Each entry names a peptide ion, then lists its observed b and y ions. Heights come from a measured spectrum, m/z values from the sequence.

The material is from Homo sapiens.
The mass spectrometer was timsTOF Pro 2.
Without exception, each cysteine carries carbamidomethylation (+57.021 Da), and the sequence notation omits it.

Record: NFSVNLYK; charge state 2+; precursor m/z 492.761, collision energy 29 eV
262.119 86 b_2
310.176 89 y_2
349.151 64 b_3
423.260 75 y_3
448.219 34 b_4
537.303 117 y_4
562.262 90 b_5
636.372 361 y_5
675.346 58 b_6
723.404 999 y_6
870.472 66 y_7

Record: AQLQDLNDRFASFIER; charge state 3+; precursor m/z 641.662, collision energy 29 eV
313.187 133 b_3
513.280 160 y_8(2+)
556.273 163 b_5
601.302 190 b_10(2+)
627.815 266 y_10(2+)
651.346 138 y_5
684.357 207 y_11(2+)
722.383 99 y_6
741.870 476 y_12(2+)
805.900 190 y_13(2+)
862.442 999 y_14(2+)

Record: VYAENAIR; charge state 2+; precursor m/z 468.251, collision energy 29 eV
263.139 32 b_2
288.203 7 y_2
334.176 16 b_3
359.240 19 y_3
463.219 28 b_4
473.283 119 y_4
602.326 199 y_5
673.363 999 y_6
836.426 425 y_7

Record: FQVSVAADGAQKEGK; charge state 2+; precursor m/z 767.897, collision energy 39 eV
204.134 579 y_2
276.134 831 b_2
333.177 936 y_3
375.203 536 b_3
461.272 284 y_4
462.235 536 b_4
561.303 337 b_5
589.330 484 y_5
632.340 442 b_6
660.367 673 y_6
703.377 105 b_7
717.389 820 y_7
818.404 263 b_8
832.416 589 y_8
903.453 662 y_9
974.490 999 y_10
1073.559 547 y_11
1074.521 116 b_11
1160.591 494 y_12
1259.659 757 y_13
1331.659 231 b_13